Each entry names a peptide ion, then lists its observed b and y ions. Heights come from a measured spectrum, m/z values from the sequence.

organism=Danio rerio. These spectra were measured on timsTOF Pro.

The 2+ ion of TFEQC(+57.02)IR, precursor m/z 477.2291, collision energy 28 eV
[249.123,16] b2;[288.203,12] y2;[378.166,11] b3
[448.234,19] y3;[576.292,29] y4;[705.335,100] y5
[852.403,8] y6

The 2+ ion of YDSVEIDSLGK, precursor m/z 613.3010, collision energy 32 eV
[204.134,34] y2;[279.098,100] b2;[317.218,43] y3
[366.130,95] b3;[404.250,36] y4;[465.198,38] b4
[519.277,90] y5;[594.241,53] b5;[632.361,66] y6
[761.404,64] y7;[860.472,15] y8;[947.504,57] y9
[1062.531,66] y10

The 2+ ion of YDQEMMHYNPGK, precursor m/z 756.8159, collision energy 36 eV
[279.098,18] b2;[301.187,33] y3;[407.156,95] b3
[415.230,37] y4;[536.199,80] b4;[578.293,70] y5
[667.239,63] b5;[715.352,85] y6;[798.280,30] b6
[846.393,45] y7;[935.339,72] b7;[977.433,100] y8
[1098.402,25] b8;[1106.476,30] y9;[1212.445,18] b9

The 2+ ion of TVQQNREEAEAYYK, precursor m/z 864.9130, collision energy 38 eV
[310.176,100] y2;[329.182,38] b3;[473.239,69] y3
[544.277,29] y4;[571.283,9] b5;[673.319,32] y5
[727.385,16] b6;[744.356,43] y6;[856.427,75] b7
[985.470,9] b8;[1056.507,41] b9;[1185.549,18] b10
[1256.587,9] b11;[1419.650,8] b12

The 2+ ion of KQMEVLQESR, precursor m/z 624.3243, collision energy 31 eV
[257.161,62] b2;[262.151,38] y2;[388.201,27] b3
[391.194,49] y3;[517.244,21] b4;[519.252,98] y4
[616.312,93] b5;[632.336,67] y5;[729.396,64] b6
[731.405,74] y6;[857.455,26] b7;[860.447,67] y7
[986.498,35] b8;[991.488,100] y8;[1073.530,17] b9
[1119.546,61] y9

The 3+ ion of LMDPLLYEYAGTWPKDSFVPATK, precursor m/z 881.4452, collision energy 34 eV
[245.132,16] b2;[248.160,21] y2;[360.159,56] b3
[416.250,100] y4;[457.212,19] b4;[515.319,7] y5
[545.301,54] y10^2;[570.296,20] b5;[638.340,35] y11^2
[683.380,48] b6;[717.375,43] y13^2;[752.893,9] y14^2
[834.425,61] y15^2;[846.443,35] b7;[898.946,26] y16^2
[975.486,25] b8;[980.478,90] y17^2;[992.541,23] y9
[1037.020,57] y18^2;[1064.508,31] b18^2;[1093.562,27] y19^2
[1142.088,59] y20^2;[1199.602,69] y21^2;[1265.122,10] y22^2
[1266.608,7] b11

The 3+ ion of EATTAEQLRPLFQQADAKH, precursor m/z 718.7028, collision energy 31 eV
[284.172,24] y2;[302.135,37] b3;[355.209,81] y3
[403.182,12] b4;[470.236,38] y4;[472.733,41] y8^2
[474.219,40] b5;[541.273,27] y5;[577.801,50] y10^2
[603.262,12] b6;[655.852,97] y11^2;[669.331,44] y6
[712.394,13] y12^2;[731.321,41] b7;[743.388,86] b13^2
[776.423,100] y13^2;[797.390,27] y7;[840.944,42] y14^2
[876.463,55] y15^2;[926.987,31] y16^2;[944.458,38] y8
[977.511,24] y17^2;[1000.016,51] b18^2;[1154.595,49] y10

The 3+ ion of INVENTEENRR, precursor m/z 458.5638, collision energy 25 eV
[228.134,7] b2;[287.656,11] y4^2;[327.203,9] b3
[331.220,6] y2;[352.178,7] y5^2;[402.702,18] y6^2
[445.263,10] y3;[456.245,7] b4;[459.723,41] y7^2
[524.244,62] y8^2;[573.779,83] y9^2;[574.306,13] y4
[600.286,5] b10^2;[630.800,100] y10^2;[703.348,15] y5
[804.396,7] y6;[918.439,4] y7;[929.421,2] b8
[1047.481,4] y8

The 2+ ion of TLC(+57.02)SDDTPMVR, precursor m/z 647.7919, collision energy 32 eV
[215.139,33] b2;[274.187,70] y2;[375.170,94] b3
[405.228,81] y3;[502.281,93] y4;[603.328,100] y5
[718.355,65] y6;[793.303,48] b7;[833.382,41] y7
[920.414,65] y8;[1021.396,30] b9;[1080.445,46] y9
[1193.529,17] y10

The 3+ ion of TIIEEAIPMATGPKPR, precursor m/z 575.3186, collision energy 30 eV
[215.139,3] b2;[272.172,11] y2;[328.223,19] b3
[363.716,23] y7^2;[400.267,12] y3;[429.237,23] y8^2
[457.266,10] b4;[477.763,100] y9^2;[497.319,12] y4
[534.305,15] y10^2;[554.341,21] y5;[569.824,16] y11^2
[586.308,16] b5;[634.345,14] y12^2;[655.389,30] y6
[657.345,11] b6;[698.866,18] y13^2;[726.426,44] y7
[755.408,10] y14^2;[770.429,8] b7;[857.466,27] y8
[867.482,9] b8;[954.519,71] y9;[1067.603,8] y10
[1138.640,5] y11;[1267.683,3] y12

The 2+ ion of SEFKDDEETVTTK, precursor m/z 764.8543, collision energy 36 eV
[248.160,70] y2;[349.208,63] y3;[364.150,81] b3
[448.277,32] y4;[492.245,62] b4;[549.324,61] y5
[607.272,67] b5;[678.367,45] y6;[722.299,89] b6
[807.409,13] y7;[851.342,35] b7;[922.436,74] y8
[980.384,60] b8;[1037.463,100] y9;[1081.432,12] b9
[1165.558,11] y10;[1180.500,49] b10;[1281.548,11] b11

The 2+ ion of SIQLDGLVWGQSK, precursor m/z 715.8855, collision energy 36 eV
[201.123,9] b2;[234.145,20] y2;[329.182,30] b3
[362.203,19] y3;[419.225,74] y4;[442.266,22] b4
[557.293,9] b5;[605.304,100] y5;[614.314,10] b6
[704.373,40] y6;[727.398,12] b7;[817.457,9] y7
[826.467,35] b8;[874.478,30] y8;[989.505,32] y9
[1012.546,4] b9;[1102.589,24] y10;[1230.648,4] y11

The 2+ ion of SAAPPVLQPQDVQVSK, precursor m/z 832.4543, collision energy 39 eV
[230.114,11] b3;[327.166,31] b4;[333.213,11] y3
[424.219,23] b5;[461.272,26] y4;[523.287,100] b6
[560.340,30] y5;[636.372,52] b7;[675.367,32] y6
[764.430,41] b8;[803.426,9] y7;[900.479,38] y8
[1028.537,44] y9;[1141.621,25] y10